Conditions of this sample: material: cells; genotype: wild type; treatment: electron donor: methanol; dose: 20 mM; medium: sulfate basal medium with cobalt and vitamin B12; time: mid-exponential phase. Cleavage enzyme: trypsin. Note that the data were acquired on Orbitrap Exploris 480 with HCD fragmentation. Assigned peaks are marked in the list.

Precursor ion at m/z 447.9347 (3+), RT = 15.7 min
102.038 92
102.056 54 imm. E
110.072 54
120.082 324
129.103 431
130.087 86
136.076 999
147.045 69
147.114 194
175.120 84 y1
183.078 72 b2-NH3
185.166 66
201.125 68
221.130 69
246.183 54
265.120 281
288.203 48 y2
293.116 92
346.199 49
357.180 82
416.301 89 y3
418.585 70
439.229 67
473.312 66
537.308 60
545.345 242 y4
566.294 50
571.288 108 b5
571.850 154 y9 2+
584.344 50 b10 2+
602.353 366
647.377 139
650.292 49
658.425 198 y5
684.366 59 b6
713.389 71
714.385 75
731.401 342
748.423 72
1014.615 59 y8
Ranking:
#1 AQKNEIIEKLR (0.99)
Molecular formula: C58H104N18O18
Theoretical neutral mass: 1340.7776 Da
Precursor mass error: +3.5 ppm
Measured neutral mass: 1340.782 Da
Order not shown by the fragments: A1-Q2, N4-E5